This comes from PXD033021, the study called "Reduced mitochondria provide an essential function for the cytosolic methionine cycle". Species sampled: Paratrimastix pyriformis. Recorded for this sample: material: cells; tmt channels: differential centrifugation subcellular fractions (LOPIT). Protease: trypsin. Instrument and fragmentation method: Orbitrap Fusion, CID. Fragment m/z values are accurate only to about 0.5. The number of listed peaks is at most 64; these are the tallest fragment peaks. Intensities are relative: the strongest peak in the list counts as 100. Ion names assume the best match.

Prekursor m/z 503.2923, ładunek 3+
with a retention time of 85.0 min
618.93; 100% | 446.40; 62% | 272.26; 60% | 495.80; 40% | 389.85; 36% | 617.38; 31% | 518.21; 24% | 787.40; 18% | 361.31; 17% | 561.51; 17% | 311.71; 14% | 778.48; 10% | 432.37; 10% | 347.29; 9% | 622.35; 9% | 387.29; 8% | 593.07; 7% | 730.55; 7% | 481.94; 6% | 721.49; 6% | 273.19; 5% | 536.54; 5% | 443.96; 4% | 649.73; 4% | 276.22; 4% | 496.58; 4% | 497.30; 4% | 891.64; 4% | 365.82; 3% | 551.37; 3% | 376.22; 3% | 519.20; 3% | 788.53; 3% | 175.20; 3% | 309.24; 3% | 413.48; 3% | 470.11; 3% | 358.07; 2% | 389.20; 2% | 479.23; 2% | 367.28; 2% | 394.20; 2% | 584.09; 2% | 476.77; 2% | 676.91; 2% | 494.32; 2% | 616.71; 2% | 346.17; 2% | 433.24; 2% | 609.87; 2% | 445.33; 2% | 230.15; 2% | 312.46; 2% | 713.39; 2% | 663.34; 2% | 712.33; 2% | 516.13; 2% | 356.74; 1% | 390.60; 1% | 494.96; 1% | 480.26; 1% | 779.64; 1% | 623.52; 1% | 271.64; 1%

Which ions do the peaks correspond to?
y1 (175.20), y2 (272.26), b3²⁺ (276.22), y5²⁺ (309.24), b4²⁺ (311.71), b5²⁺ (361.31), y6²⁺ (365.82), b1 (367.28), y3 (387.29), b6²⁺ (389.85), y7²⁺ (394.20), y8²⁺ (443.96), b7²⁺ (446.40), y9²⁺ (479.23), b8²⁺ (495.80), y4 (518.21), y4+i (519.20), b3 (551.37), b9²⁺ (561.51), y5 (617.38), b10²⁺ (618.93), b4 (622.35), b4+i (623.52), b5 (721.49), y6 (730.55), b6 (778.48), b6+i (779.64), y7 (787.40), y7+i (788.53), b7 (891.64)

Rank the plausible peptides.
[TMT6plex]-HIAAVGIVMDPR 0.99

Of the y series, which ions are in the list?
y1, y2, y3, y4, y5, y6, y7, y8 and y9.